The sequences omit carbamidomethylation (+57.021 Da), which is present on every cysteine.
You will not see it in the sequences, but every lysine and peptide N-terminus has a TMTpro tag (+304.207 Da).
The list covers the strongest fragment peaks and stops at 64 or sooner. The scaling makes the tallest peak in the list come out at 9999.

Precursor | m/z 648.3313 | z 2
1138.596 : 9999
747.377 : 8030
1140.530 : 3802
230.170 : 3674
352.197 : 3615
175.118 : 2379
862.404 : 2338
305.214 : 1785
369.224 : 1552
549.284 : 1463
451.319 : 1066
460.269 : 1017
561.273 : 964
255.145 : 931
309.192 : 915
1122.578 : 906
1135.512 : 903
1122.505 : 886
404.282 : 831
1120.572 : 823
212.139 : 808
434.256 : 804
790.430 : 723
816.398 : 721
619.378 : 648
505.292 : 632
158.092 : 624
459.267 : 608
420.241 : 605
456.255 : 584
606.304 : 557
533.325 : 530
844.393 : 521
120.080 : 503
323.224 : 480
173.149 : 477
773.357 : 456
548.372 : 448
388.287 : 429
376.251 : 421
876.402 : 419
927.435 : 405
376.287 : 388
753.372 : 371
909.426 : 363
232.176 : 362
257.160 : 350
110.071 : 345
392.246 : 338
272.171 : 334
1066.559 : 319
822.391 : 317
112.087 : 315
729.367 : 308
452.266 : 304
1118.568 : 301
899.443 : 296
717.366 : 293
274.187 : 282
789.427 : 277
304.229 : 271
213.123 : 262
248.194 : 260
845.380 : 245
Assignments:
mz,ion
175.118,y1 +R
272.171,y2 +P
369.224,y3 +P
456.255,y4 +S
747.377,y7 +GFS
862.404,y8 +N[Deamidated]
434.256,b1 +E
549.284,b2 +N[Deamidated]
606.304,b3 +G
753.372,b4 +F
927.435,b6 +SS
158.092,y1-NH3
255.145,y2-NH3
352.197,y3-NH3
729.367,y7-H2O
844.393,y8-H2O
845.380,y8-NH3
822.391,b5-H2O
909.426,b6-H2O
899.443,a6
112.087,Imm-R-NH3
120.080,Imm-F
305.214,tag ion
Call: EN[Deamidated]GFSSPPR (firm, 99%)
Intensity explained: 43% | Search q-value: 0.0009 | Protein's organism: Mus musculus | Precursor neutral mass: 1294.648 Da | Order not fixed by the main ion series: none

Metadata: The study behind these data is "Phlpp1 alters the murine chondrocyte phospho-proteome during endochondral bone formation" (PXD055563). Sample species: Mus musculus. Recorded for this sample: material: chondrocytes; extract: total protein (unenriched); fraction: 02. Protein cleavage by trypsin. For these measurements the instrument was Orbitrap Fusion Lumos.